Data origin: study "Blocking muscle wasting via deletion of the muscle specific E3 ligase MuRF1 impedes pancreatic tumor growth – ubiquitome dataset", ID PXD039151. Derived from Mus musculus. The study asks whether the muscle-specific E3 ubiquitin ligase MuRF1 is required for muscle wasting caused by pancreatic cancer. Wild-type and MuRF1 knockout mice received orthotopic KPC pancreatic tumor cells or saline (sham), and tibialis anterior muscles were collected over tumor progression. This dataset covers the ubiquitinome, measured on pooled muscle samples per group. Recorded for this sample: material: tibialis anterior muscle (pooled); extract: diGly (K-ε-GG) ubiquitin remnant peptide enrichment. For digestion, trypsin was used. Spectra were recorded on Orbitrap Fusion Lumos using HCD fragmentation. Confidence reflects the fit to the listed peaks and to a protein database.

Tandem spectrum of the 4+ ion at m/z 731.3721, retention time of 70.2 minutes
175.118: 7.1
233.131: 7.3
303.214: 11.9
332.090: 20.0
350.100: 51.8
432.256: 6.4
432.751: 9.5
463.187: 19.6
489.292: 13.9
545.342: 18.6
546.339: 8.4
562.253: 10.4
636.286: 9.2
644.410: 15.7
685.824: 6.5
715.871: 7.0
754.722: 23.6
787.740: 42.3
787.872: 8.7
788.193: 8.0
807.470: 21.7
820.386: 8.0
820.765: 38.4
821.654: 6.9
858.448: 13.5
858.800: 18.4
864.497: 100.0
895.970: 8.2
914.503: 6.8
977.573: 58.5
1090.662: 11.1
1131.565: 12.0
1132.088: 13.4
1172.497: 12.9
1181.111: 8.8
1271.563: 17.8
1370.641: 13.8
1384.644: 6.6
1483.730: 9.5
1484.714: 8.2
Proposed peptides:
1. DSM[Oxidation]IVVWERPASDGGSEILGYVLEKR, high, 99%
Modifications: oxidation on M3; Formula: C128H204N34O42S; Intensity explained: 78%; Bonds covered: 14 of 25; Measured neutral mass: 2921.459 Da; Order not fixed by the main ion series: D1-M3, W7-R9, P10-E17
Interpreted peaks: 175.118 -> y1, 303.214 -> y2, 432.256 -> y3, 545.342 -> y4, 644.410 -> y5, 807.470 -> y6, 864.497 -> y7, 432.751 -> y7^2+, 977.573 -> y8, 489.292 -> y8^2+, 1090.662 -> y9, 895.970 -> y17^2+, 1131.565 -> y20^2+, 754.722 -> y20^3+, 1181.111 -> y21^2+, 787.740 -> y21^3+, 820.765 -> y22^3+, 858.448 -> y23^3+, 350.100 -> b3, 463.187 -> b4, 562.253 -> b5, 332.090 -> b3-18, 1370.641 -> b12-17, 685.824 -> b12-17^2+